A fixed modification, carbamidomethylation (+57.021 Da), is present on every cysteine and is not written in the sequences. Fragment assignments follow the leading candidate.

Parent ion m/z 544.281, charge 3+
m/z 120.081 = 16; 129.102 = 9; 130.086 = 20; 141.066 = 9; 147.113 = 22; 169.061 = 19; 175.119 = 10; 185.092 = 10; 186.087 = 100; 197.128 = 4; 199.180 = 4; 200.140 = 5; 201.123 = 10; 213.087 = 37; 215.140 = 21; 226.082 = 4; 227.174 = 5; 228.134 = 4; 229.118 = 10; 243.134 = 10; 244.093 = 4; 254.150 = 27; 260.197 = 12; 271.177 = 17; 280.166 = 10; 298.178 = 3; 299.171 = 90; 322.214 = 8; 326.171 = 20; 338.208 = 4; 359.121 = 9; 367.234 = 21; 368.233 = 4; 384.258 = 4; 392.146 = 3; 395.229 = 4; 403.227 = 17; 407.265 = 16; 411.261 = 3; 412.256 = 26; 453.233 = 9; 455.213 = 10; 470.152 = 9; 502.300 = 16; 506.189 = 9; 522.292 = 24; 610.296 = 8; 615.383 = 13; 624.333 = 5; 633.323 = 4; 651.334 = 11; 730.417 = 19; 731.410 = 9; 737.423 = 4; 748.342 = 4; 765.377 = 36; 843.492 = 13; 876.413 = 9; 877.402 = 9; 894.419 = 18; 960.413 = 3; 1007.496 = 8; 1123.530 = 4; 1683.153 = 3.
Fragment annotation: y1 +K 147.113; y2 +I 260.197; y3 +F 407.265; y4 +D 522.292; y5 +E 651.334; y5^2 326.171; y6 +N 765.377; y7 +E 894.419; y8 +I 1007.496; y10^2 +PD 610.296; b2 +AN 186.087; b3 +I 299.171; b4 +L 412.256; b6 +PD 624.333; b7 +I 737.423; y1-18 129.102; y1-17 130.086; y5-18 633.323; y7-18 876.413; y7-17 877.402; b2-17 169.061; b4-17 395.229; a3 271.177; a4 384.258; int(PD-28) 185.092; int(IL-28) 199.180; int(NI-28) 200.140; int(DI-28) 201.123; int(PD) 213.087; int(IE-28) 215.140; int(EN-18) 226.082; int(IL) 227.174; int(NI) 228.134; int(DI) 229.118; int(IE) 243.134; int(EN) 244.093; int(NED) 359.121; int(EDF) 392.146; int(PDIE) 455.213; int(NEDF) 506.189; Imm-F 120.081
First choice: ANILPDIENEDFIK, 99%
Formula: C73H115N17O25
Calculated mass: 1629.8250 Da
Backbone bonds with an ion: 11 of 13
Protein: Glioma pathogenesis-related protein 1 (GLIPR1, P48060)
Residues: 22-35
Protein's organism: Homo sapiens
Neutral mass: 1629.821 Da

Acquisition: The sample was prepared from Homo sapiens. Dissociation method: HCD.